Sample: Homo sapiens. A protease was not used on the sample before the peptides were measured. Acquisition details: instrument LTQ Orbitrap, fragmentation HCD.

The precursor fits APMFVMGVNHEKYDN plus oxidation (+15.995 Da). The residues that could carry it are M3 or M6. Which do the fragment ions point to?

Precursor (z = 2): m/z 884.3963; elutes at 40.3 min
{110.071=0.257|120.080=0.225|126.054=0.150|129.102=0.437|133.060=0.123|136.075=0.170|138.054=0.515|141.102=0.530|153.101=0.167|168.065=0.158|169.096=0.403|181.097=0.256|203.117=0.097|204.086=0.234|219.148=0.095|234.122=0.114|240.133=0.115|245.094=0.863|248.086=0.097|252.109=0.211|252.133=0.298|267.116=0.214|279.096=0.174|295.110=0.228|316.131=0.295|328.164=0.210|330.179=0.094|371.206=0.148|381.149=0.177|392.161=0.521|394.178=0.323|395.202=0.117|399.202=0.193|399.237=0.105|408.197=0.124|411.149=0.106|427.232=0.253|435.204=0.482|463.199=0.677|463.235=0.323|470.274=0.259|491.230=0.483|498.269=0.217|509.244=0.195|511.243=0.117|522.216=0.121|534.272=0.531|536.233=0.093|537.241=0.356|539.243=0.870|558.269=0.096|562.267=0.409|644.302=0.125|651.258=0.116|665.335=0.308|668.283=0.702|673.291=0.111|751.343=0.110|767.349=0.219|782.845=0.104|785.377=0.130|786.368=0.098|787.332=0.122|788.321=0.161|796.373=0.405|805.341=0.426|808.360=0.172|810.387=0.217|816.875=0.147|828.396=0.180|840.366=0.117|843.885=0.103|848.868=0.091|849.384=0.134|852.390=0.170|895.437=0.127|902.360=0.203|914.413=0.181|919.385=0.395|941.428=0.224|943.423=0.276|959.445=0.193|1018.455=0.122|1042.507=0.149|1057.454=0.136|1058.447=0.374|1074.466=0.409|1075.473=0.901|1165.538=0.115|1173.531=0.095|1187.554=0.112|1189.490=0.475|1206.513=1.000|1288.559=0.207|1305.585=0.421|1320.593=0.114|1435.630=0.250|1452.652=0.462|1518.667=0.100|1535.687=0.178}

b4 at 463.199, y10 at 1206.513 and y12 at 1452.652 will fit M3 but will not fit M6. With the modification at M3, the peptide reads APM[Oxidation]FVMGVNHEKYDN.

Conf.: very high
Identified fragments:
y1	133.060
y2	248.086
y3	411.149
y4	539.243
y5	668.283
y6	805.341
y7	919.385
y8	1018.455
y9	1075.473
y10	1206.513
y11	1305.585
y12	1452.652
y14^2	848.868
b2	169.096
b3	316.131
b4	463.199
b5	562.267
y4-NH3	522.216
y5-NH3	651.258
y6-H2O	787.332
y6-NH3	788.321
y7-NH3	902.360
y9-NH3	1058.447
y10-NH3	1189.490
y11-NH3	1288.559
y12-NH3	1435.630
y13-CH4SO	1535.687
y14-CH4SO^2	816.875
y14-NH3^2	840.366
b3-CH4SO	252.133
b4-CH4SO	399.202
b5-CH4SO	498.269
b11-CH4SO	1165.538
a2	141.102
a4	435.204
a5	534.272
p-CH4SO^2	852.390
int(PM[Oxidation])	245.094
int(NH)	252.109
int(M[Oxidation]F-CO)	267.116
int(YD)	279.096
int(M[Oxidation]F)	295.110
int(NHE)	381.149
int(PM[Oxidation]F)	392.161
int(M[Oxidation]FV)	394.178
int(HEK)	395.202
int(GVNH)	408.197
int(PM[Oxidation]FV)	491.230
int(NHEK)	509.244
int(EKYD)	536.233
imm. H	110.071
imm. F	120.080
imm. Y	136.075